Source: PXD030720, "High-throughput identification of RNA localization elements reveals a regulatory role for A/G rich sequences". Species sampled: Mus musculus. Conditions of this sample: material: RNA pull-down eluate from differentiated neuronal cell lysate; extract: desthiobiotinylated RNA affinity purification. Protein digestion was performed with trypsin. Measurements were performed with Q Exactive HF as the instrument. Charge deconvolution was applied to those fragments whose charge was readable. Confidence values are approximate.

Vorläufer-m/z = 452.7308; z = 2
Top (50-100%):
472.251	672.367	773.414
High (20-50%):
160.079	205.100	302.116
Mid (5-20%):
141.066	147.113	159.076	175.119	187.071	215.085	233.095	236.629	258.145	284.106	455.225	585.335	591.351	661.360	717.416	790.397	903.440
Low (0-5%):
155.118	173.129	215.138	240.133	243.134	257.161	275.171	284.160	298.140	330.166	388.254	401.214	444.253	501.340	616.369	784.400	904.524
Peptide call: MTSLPAER, probability 99%
Modified residues: none | Molecular formula: C37H65N11O13S | Error: -1.5 ppm | Bonds covered: 5 of 7 | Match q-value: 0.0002 | Species: Mus musculus | Neutral mass: 903.447 Da | Order taken from the database: P5-E7
Matched peaks: {"175.12": "y1", "472.25": "y4", "236.63": "y4²⁺", "585.34": "y5", "672.37": "y6", "773.41": "y7", "233.10": "b2", "455.23": "y4-NH3", "215.09": "b2-H2O", "302.12": "b3-H2O", "205.10": "a2", "298.14": "PAE internal"}